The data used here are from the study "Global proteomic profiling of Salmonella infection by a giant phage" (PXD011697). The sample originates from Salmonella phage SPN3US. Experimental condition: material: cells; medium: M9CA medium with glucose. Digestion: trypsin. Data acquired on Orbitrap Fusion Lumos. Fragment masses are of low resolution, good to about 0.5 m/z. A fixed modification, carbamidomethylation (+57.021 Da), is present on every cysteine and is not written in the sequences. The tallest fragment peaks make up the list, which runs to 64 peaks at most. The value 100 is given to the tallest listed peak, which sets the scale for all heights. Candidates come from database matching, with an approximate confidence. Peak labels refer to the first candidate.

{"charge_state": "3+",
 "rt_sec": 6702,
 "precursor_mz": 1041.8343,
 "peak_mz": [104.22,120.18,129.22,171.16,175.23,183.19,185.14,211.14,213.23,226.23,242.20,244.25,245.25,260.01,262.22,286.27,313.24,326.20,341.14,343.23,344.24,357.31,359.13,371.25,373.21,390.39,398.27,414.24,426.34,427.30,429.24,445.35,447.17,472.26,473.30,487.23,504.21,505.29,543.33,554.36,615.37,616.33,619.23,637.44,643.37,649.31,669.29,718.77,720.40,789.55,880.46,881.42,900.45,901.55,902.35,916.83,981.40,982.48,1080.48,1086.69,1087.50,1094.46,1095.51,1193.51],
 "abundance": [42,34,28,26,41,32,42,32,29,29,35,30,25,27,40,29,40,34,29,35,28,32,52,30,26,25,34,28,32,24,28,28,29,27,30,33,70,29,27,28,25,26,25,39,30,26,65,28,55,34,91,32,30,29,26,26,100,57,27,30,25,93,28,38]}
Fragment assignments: 175.23 [y1 +R]; 262.22 [y2 +S]; 390.39 [y3 +Q]; 504.21 [y4 +N]; 619.23 [y5 +D]; 720.40 [y6 +T]; 880.46 [y7 +C]; 981.40 [y8 +T]; 1094.46 [y9 +L]; 1193.51 [y10 +V]; 171.16 [b2 +LG]; 242.20 [b3 +A]; 313.24 [b4 +A]; 426.34 [b5 +L]; 554.36 [b7 +GA]; 669.29 [b8 +D]; 244.25 [y2-H2O]; 373.21 [y3-NH3]; 900.45 [b20-H2O++]; 104.22 [imm. M]; 120.18 [imm. F]; 505.29 [y4 isotope]; 881.42 [y7 isotope]; 982.48 [y8 isotope]; 1095.51 [y9 isotope]
Possible identities: {"LGAALGADPATFMGMAGLGDLVLTCTDNQSR": "near certain"}
Mods: only the fixed ones | Elemental formula: C131H215N37O45S3 | Monoisotopic mass: 3122.4835 Da | Matched intensity: 49% | Cleavages seen: 16 of 30 | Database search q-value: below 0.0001 | Neutral mass: 3122.481 Da